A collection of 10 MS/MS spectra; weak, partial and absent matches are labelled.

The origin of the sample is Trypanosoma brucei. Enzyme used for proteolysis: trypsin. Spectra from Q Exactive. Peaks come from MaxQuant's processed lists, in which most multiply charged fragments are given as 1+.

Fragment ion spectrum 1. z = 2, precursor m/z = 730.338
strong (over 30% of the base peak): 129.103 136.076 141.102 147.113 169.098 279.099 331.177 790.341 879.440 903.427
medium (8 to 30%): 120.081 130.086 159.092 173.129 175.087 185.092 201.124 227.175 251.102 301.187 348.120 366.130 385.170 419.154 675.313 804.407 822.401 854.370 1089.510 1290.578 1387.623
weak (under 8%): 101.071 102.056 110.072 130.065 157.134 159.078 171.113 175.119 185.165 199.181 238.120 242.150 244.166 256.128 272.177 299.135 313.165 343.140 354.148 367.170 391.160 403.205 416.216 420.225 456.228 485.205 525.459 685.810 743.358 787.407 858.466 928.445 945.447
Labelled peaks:
* 147.113 = y1
* 244.166 = y2
* 301.187 = y3
* 416.216 = y4
* 675.313 = y6
* 790.341 = y7
* 903.427 = y8
* 1089.510 = y9
* 1290.578 = y11
* 1387.623 = y12
* 169.098 = b2
* 256.128 = b3
* 129.103 = y1-H2O
* 130.086 = y1-NH3
* 685.810 = y12-NH3(2+)
* 238.120 = b3-H2O
* 141.102 = a2
* 299.135 = int PSN
* 101.071 = imm. Q
* 159.092 = imm. W
Top hit: APSNWLDQMDGPK at M+1 0.99
Elemental formula: C63H95N17O21S; Protein's organism: Trypanosoma brucei; Observed mass: 1458.661 Da (M+1 peak)

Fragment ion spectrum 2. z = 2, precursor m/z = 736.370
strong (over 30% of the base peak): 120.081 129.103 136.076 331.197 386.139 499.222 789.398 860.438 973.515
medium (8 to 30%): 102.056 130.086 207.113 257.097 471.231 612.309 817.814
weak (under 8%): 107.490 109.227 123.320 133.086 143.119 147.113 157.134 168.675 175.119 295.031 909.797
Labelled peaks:
* 147.113 = y1
* 331.197 = y3
* 789.398 = y7
* 860.438 = y8
* 973.515 = y9
* 257.097 = b2
* 386.139 = b3
* 499.222 = b4
* 612.309 = b5
* 129.103 = y1-H2O
* 130.086 = y1-NH3
* 471.231 = a4
* 102.056 = imm. E
Top hit: C[+39.9949]LEILASLEEPSK 0.75
Observed mass: 1470.725 Da

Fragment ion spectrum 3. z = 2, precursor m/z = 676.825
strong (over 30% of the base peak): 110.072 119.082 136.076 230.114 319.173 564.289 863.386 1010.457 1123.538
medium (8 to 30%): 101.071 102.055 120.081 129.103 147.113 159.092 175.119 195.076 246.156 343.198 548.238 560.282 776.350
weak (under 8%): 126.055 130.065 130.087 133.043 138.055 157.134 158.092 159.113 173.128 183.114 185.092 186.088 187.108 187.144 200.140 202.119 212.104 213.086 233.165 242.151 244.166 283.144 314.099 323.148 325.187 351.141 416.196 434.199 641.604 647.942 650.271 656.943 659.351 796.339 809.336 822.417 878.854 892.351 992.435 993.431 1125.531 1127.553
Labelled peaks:
* 175.119 = y1
* 319.173 = y3
* 434.199 = y4
* 548.238 = y5
* 776.350 = y7
* 863.386 = y8
* 1010.457 = y9
* 1123.538 = y10
* 230.114 = b2
* 343.198 = b3
* 158.092 = y1-NH3
* 992.435 = y9-H2O
* 993.431 = y9-NH3
* 212.104 = b2-H2O
* 213.086 = b2-NH3
* 325.187 = b3-H2O
* 202.119 = a2
* 159.113 = int SV-CO
* 187.108 = int SV
* 242.151 = int QL
* 101.071 = imm. Q
* 102.055 = imm. E
* 120.081 = imm. F
Top hit: TQLFSVENN[+0.9840]SGR 0.98
Elemental formula: C56H89N17O22; Protein's organism: Trypanosoma brucei; Observed mass: 1351.635 Da

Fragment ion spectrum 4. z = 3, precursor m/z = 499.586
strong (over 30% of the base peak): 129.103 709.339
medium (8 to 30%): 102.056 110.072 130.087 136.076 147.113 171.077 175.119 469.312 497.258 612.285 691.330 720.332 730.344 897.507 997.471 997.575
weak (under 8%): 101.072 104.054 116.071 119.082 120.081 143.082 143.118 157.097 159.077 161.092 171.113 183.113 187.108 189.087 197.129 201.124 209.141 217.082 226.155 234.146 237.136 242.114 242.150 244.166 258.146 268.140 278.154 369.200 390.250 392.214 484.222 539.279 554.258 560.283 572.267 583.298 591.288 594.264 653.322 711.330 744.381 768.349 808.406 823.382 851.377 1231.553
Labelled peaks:
* 175.119 = y1
* 369.200 = y3
* 497.258 = y5
* 612.285 = y6
* 709.339 = y7
* 808.406 = y8
* 189.087 = b2
* 171.077 = b2-H2O
* 242.114 = b3-H2O
* 572.267 = b7-H2O
* 161.092 = a2
* 242.150 = int AAV
* 110.072 = imm. H
Top hit: TSASTAAVVPN[+0.9840]GAHGR 0.90
Elemental formula: C61H101N21O23; Protein's organism: Trypanosoma brucei; Observed mass: 1495.736 Da

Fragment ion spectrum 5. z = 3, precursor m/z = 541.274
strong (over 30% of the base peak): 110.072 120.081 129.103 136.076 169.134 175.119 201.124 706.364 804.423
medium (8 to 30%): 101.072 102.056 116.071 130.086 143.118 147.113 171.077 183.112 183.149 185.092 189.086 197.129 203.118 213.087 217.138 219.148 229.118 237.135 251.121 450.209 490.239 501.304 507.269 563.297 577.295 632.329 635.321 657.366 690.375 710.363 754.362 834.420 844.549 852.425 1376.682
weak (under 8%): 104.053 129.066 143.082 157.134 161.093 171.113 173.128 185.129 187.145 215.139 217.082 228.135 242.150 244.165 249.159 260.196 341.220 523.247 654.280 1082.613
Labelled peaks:
* 175.119 = y1
* 507.269 = y4
* 635.321 = y5
* 706.364 = y6
* 834.420 = y7
* 189.086 = b2
* 490.239 = y4-NH3
* 171.077 = b2-H2O
* 161.093 = a2
* 101.072 = imm. Q
* 102.056 = imm. E
* 120.081 = imm. F
Top hit: STEDLQLQAQGFQR at M+1 0.90
Elemental formula: C68H109N21O25; Protein's organism: Trypanosoma brucei; Observed mass: 1620.800 Da (M+1 peak)

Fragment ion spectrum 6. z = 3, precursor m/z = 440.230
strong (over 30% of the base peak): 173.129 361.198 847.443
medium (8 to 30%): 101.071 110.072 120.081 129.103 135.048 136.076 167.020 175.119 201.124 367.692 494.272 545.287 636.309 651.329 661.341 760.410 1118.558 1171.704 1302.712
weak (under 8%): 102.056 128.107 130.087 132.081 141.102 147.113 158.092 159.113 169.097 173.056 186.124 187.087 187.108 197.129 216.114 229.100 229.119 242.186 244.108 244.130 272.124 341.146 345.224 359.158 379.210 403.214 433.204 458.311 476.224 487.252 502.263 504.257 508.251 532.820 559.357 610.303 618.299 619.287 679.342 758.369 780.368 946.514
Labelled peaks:
* 175.119 = y1
* 361.198 = y2
* 476.224 = y3
* 661.341 = y4
* 760.410 = y5
* 847.443 = y6
* 946.514 = y7
* 1118.558 = y9
* 201.124 = b2
* 158.092 = y1-NH3
* 173.129 = a2
* 159.113 = int VS-CO
* 169.097 = int VS-H2O
* 173.056 = int DG
* 187.108 = int VS
* 244.130 = int GVS
* 272.124 = int VDG
* 359.158 = int DGVS
* 487.252 = int SVK[+57.0215]D
Top hit: TVDGVSVK[+57.0215]DWR 0.75
Observed mass: 1317.668 Da

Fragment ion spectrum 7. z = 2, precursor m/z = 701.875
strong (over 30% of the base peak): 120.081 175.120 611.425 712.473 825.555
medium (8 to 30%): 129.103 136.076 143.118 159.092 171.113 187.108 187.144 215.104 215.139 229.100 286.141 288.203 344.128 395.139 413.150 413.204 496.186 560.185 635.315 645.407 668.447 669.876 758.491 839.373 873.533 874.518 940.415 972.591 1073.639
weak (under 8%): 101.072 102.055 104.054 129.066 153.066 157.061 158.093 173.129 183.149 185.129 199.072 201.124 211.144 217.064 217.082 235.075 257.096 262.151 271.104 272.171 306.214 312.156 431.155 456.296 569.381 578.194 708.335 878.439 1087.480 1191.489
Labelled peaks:
* 175.120 = y1
* 288.203 = y2
* 611.425 = y5
* 712.473 = y6
* 825.555 = y7
* 972.591 = y8
* 257.096 = b2
* 344.128 = b3
* 431.155 = b4
* 578.194 = b5
* 158.093 = y1-NH3
* 413.150 = b4-H2O
* 560.185 = b5-H2O
* 229.100 = a2
* 669.876 = parent-CH4SO(2+)
* 173.129 = int LS-CO
* 183.149 = int PL-CO
* 187.144 = int IT-CO
* 201.124 = int LS
* 211.144 = int PL
* 215.139 = int IT
* 217.064 = int SM[+15.9949]-H2O
* 235.075 = int SM[+15.9949]
* 104.054 = imm. M
Top hit: C[+39.9949]LSSM[+15.9949]ITPLLLR 0.75
Observed mass: 1401.735 Da

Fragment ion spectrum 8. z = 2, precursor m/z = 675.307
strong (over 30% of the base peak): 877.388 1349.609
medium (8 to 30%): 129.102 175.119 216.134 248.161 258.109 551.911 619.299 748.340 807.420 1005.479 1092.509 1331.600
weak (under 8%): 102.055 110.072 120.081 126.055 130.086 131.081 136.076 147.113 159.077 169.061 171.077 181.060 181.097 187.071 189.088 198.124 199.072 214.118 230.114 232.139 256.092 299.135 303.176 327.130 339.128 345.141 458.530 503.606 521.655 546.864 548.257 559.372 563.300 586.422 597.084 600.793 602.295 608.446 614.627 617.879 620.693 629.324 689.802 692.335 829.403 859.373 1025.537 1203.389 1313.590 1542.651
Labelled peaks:
* 175.119 = y1
* 232.139 = y2
* 303.176 = y3
* 548.257 = y5
* 619.299 = y6
* 748.340 = y7
* 877.388 = y8
* 1005.479 = y9
* 1092.509 = y10
* 187.071 = b2
* 258.109 = b3
* 345.141 = b4
* 859.373 = y8-H2O
* 169.061 = b2-H2O
* 327.130 = b4-H2O
* 102.055 = a1
* 159.077 = a2
* 230.114 = a3
* 1349.609 = parent
* 198.124 = int SK-H2O
* 216.134 = int SK
Top hit: [+27.9949]-TGASKEEANMAGR 0.85
Elemental formula: C52H88N18O22S; Observed mass: 1348.599 Da

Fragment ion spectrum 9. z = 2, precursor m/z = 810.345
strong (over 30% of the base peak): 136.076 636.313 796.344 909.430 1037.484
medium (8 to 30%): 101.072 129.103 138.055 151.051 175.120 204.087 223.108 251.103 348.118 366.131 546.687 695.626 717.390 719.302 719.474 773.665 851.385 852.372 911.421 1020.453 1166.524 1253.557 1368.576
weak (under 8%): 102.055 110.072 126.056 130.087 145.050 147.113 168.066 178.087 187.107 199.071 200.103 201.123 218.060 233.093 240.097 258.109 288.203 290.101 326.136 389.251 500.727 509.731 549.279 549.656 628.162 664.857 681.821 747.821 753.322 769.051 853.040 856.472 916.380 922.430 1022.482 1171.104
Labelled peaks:
* 175.120 = y1
* 288.203 = y2
* 389.251 = y3
* 549.279 = y4
* 636.313 = y5
* 796.344 = y6
* 909.430 = y7
* 1037.484 = y8
* 1166.524 = y9
* 1253.557 = y10
* 1368.576 = y11
* 251.103 = b2
* 366.131 = b3
* 1020.453 = y8-NH3
* 719.302 = y12-H2O(2+)
* 233.093 = b2-H2O
* 348.118 = b3-H2O
* 223.108 = a2
* 240.097 = int EQ-H2O
* 258.109 = int EQ
* 101.072 = imm. Q
* 102.055 = imm. E
* 136.076 = imm. Y
Top hit: YSDSEQLC[+57.0215]SC[+57.0215]TLR at M+1 0.99
Elemental formula: C64H103N19O26S2; Protein's organism: Trypanosoma brucei; Observed mass: 1618.675 Da (M+1 peak)

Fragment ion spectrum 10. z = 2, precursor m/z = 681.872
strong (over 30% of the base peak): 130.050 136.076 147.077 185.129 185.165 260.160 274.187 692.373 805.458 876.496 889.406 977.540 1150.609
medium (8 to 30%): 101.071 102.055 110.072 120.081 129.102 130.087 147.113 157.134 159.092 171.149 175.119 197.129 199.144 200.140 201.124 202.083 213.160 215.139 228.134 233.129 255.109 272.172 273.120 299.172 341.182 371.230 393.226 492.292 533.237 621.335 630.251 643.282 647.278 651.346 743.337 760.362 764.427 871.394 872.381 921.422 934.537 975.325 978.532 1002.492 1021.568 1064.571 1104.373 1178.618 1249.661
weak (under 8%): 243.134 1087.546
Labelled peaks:
* 175.119 = y1
* 393.226 = y3
* 492.292 = y4
* 621.335 = y5
* 692.373 = y6
* 805.458 = y7
* 876.496 = y8
* 977.540 = y9
* 1064.571 = y10
* 1178.618 = y11
* 1249.661 = y12
* 185.129 = b2
* 299.172 = b3
* 157.134 = a2
* 255.109 = int ANS-H2O
* 273.120 = int ANS
* 102.055 = imm. E
* 120.081 = imm. F
Top hit: IANSTAIAEVFAR 0.99
Elemental formula: C60H99N17O19; Protein's organism: Trypanosoma brucei; Observed mass: 1361.729 Da